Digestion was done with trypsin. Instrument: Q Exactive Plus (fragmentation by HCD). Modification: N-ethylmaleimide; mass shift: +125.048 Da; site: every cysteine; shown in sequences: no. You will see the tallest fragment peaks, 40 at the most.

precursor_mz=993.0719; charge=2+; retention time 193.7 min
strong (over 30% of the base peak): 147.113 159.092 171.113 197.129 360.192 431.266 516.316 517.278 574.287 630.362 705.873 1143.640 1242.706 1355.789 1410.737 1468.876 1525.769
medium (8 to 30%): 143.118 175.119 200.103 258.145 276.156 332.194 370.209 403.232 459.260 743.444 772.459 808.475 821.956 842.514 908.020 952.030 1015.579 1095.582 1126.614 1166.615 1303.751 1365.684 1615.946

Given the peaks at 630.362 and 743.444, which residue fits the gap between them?
The match is leucine or isoleucine (L/I): gap 113.082, residue mass 113.084.

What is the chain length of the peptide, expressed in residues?
Number of residues: 18.

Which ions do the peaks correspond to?
147.113 y1+ +K, 332.194 y3+ +NA, 403.232 y4+ +A, 516.316 y5+ +L, 1015.579 y9+, 1143.640 y10+ +Q, 1242.706 y11+ +V, 1355.789 y12+ +L, 1468.876 y13+ +L, 1615.946 y14+ +F, 808.475 y14++, 908.020 y16++ +AQ, 171.113 b2+ +AV, 370.209 b4+ +AQ, 517.278 b5+ +F, 630.362 b6+ +L, 743.444 b7+ +L, 842.514 b8+ +V, 1126.614 y10-NH3+, 143.118 a2+, 200.103 int. AQ

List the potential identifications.
AVAQFLLVQEELKLANAK
P(correct): 0.99
Not ruled out: n/a

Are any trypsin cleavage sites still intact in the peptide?
missed=1; after K13.

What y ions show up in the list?
y1, y3, y4, y5, y9, y10, y11, y12, y13, y14 and y16.

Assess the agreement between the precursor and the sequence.
The theoretical value, m/z 993.0751, yields a relative error of -3.3 ppm.

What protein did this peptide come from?
Dilute class unconventional myosin, isoform C (didum, A1Z6Z8), residues 1354 to 1371; number of other genes with the same peptide: 1.